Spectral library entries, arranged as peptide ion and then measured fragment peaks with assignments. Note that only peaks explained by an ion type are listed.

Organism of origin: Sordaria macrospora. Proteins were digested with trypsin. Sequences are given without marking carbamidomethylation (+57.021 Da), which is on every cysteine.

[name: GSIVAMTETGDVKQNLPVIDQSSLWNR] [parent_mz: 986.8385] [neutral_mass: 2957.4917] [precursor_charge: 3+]
# mz | Abundance | Ion
240.134 | 15 | b3-H2O
258.145 | 9 | b3
357.214 | 5 | b4
428.248 | 5 | b5
475.243 | 7 | y3
600.321 | 4 | y10-H2O^2
675.357 | 6 | y5
762.391 | 7 | y6
890.450 | 19 | y7
1005.473 | 26 | y8
1118.563 | 23 | y9
1217.617 | 5 | y10
1297.659 | 3 | y11-NH3
1314.682 | 100 | y11
1427.741 | 5 | y12
1541.789 | 4 | y13
1644.818 | 4 | b16
2602.263 | 12 | y23
$$$$
Estimated confidence: very high

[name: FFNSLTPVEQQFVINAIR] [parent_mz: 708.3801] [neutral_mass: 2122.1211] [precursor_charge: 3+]
# mz | Abundance | Ion
169.133 | 18 | internal PV-CO
175.119 | 15 | y1
197.128 | 18 | internal PV
267.149 | 22 | a2
271.177 | 4 | y2-NH3
288.202 | 4 | y2
295.143 | 12 | b2
326.171 | 13 | internal PVE
359.238 | 9 | y3
409.187 | 5 | b3
454.228 | 9 | internal PVEQ
473.282 | 34 | y4
496.221 | 5 | b4
582.284 | 14 | internal PVEQQ
586.365 | 76 | y5
591.297 | 4 | b5-H2O
685.436 | 75 | y6
692.339 | 11 | b6-H2O
710.351 | 12 | b6
832.504 | 100 | y7
960.561 | 47 | y8
1088.621 | 20 | y9
1199.658 | 4 | y10-H2O
1200.643 | 5 | y10-NH3
1217.663 | 25 | y10
$$$$
Estimated confidence: very high

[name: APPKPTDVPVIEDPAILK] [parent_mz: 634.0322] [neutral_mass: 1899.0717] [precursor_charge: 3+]
# mz | Abundance | Ion
141.102 | 29 | a2
147.113 | 6 | y1
169.097 | 28 | b2
169.133 | 41 | internal VP-CO
197.128 | 32 | internal VP
226.155 | 9 | internal PK
260.197 | 12 | y2
282.181 | 13 | internal PAI
314.134 | 8 | internal PTD
323.208 | 36 | internal PPK
373.279 | 8 | y3
395.263 | 8 | internal PAIL
397.206 | 7 | internal DPAI
452.252 | 12 | b9^2
541.370 | 100 | y5
547.826 | 12 | y10^2
554.281 | 11 | internal PVIED
610.354 | 7 | y17^3
636.335 | 12 | internal PPKPTD
638.354 | 17 | internal PKPTDV
656.398 | 22 | y6
707.372 | 30 | b7
785.441 | 50 | y7
806.440 | 88 | b8
898.524 | 84 | y8
997.590 | 33 | y9
1002.561 | 33 | b10
1094.641 | 32 | y10
$$$$
Estimated confidence: very high